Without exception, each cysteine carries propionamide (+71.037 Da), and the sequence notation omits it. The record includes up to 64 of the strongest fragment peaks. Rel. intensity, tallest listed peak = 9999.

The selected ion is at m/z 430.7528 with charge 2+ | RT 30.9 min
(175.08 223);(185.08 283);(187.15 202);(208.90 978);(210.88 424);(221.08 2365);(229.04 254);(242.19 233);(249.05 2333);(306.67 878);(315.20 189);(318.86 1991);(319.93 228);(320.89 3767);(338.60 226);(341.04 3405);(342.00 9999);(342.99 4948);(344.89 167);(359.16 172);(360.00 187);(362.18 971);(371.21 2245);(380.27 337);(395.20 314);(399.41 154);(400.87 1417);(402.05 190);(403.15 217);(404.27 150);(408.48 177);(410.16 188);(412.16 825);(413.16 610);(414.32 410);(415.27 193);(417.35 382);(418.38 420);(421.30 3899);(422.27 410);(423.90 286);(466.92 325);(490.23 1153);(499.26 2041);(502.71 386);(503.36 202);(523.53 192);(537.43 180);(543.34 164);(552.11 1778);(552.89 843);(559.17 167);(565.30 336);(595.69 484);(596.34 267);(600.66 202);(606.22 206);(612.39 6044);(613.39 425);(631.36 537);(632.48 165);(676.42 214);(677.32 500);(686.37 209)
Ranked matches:
1. TFLQPVR: 95%
Molecular formula: C40H65N11O10; Calculated mass: 859.4916 Da; Mass error: -0.6 ppm; Backbone bonds with an ion: 4 of 6; Observed mass: 859.491 Da
Fragment matches:
y1 175.08
y3 371.21
y4 499.26
y5 612.39
y5²⁺ 306.67
b2 249.05
b3 362.18
b4 490.23
b6 686.37
a2 221.08
precursor-H2O²⁺ 421.30
y5 isotope 613.39

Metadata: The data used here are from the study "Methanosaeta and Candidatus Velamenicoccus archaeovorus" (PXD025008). Experimental condition: run type: fraction series; organism: Methanosaeta and Candidatus Velamenicoccus archaeovorus (enrichment culture); material: cells; medium: methanogenic medium with limonene as carbon source; extract: 10 000 S pellet (10kS cells); fraction: gel slice 02. Protease for the digest: trypsin. The spectra come from LTQ Orbitrap Velos, and fragmentation was by CID. Low-resolution MS/MS; allow 0.5 m/z on fragment masses.